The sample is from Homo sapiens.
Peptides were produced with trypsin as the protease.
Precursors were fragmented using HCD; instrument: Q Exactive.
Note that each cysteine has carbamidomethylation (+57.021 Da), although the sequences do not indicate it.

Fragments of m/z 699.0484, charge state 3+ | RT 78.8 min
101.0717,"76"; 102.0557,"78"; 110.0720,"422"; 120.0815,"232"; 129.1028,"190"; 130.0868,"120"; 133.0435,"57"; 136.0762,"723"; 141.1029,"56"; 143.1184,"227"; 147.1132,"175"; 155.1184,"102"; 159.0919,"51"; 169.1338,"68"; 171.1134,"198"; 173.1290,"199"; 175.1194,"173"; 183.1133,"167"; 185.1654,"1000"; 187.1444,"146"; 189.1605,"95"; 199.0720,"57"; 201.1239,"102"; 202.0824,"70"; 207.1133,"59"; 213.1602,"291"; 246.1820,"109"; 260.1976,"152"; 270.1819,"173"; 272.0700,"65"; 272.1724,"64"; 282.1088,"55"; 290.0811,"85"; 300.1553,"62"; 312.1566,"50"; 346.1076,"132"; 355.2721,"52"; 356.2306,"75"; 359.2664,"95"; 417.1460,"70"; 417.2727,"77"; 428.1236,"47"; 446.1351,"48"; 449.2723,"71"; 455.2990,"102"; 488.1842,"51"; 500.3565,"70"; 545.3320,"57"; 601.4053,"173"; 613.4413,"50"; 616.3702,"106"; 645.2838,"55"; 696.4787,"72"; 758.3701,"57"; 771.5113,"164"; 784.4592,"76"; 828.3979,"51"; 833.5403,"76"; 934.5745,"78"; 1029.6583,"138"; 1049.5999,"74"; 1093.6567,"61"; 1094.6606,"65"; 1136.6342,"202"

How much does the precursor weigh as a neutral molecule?
The calculation (m/z − 1.00728) × 3 returns 2094.123 Da.

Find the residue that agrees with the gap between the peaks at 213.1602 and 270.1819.
The difference is 57.0217, which corresponds to glycine (G), residue mass 57.0215.

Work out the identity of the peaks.
  102.0557 immonium E
  129.1028 y1-H2O
  130.0868 y1-NH3
  133.0435 immonium C(cam)
  136.0762 immonium Y
  143.1184 IG-CO internal
  147.1132 y1
  171.1134 IG internal
  173.1290 SI-CO internal
  183.1133 SI-H2O internal
  185.1654 a2
  201.1239 SI internal
  213.1602 b2
  246.1820 y2
  270.1819 b3
  272.0700 EC-H2O internal
  290.0811 EC internal
  300.1553 GIE internal
  356.2306 K(gg)I internal
  359.2664 y3
  455.2990 VK(gg)I internal
  601.4053 y4
  771.5113 y6
  828.3979 b8-H2O
  934.5745 y7
  1049.5999 y8
  1136.6342 y9

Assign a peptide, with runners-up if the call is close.
VIGIECSSISDYAVK(gg)IVK
Confidence: 0.90

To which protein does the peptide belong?
Protein arginine N-methyltransferase 1 (PRMT1, Q99873), residues 114 to 131.

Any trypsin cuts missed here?
Missed sites: 0.

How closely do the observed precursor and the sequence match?
The theoretical value, m/z 699.0416, yields a relative error of +9.7 ppm.

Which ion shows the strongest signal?
m/z 185.1654, ion a2, the first 2 residues (VI), charge 1+, minus CO.